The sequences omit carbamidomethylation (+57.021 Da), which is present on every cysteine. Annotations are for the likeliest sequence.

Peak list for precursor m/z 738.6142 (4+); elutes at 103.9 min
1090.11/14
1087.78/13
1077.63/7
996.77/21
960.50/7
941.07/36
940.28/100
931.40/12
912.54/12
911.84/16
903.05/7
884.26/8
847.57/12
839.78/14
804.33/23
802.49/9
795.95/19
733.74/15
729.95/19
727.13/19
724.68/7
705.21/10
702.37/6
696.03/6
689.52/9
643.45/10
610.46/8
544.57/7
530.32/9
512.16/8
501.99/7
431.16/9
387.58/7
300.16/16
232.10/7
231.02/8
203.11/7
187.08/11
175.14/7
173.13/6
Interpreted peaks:
m/z 175.14: y1
m/z 203.11: a2
m/z 231.02: b2
m/z 300.16: b3-18
m/z 431.16: b4
m/z 512.16: b5-18
m/z 530.32: b5
m/z 610.46: y11^2
m/z 643.45: b6-18
m/z 689.52: y6
m/z 727.13: y21^3
m/z 802.49: y7
m/z 804.33: y14^2
m/z 839.78: y15^2
m/z 911.84: y17^2
m/z 940.28: y18^2
m/z 960.50: b9
m/z 996.77: y19^2
m/z 1077.63: y9
Suggested sequence: TESIVMIGEIGGSAEEEAAQFLADEAKR, probability 99%
Mods: none
Calculated mass: 2950.4230 Da
Matched intensity: 56%
Bond coverage: 14 of 27
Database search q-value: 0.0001
Taxon: Methylorubrum extorquens
Precursor neutral mass: 2950.428 Da
Stretches of unproven order: T1-E2, S3-I4, M6-I7, G8-E9, G12-S13, Q20-F21, A23-K27

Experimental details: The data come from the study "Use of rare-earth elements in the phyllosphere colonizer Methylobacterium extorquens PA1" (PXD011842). Species sampled: Methylorubrum extorquens PA1. Recorded for this sample: strain: PA1; material: bacterial cells; setting: in planta (Arabidopsis thaliana phyllosphere). Protease for the digest: trypsin. Instrument: Orbitrap Fusion; fragmentation: HCD. Expect fragment mass errors of up to 0.5 m/z.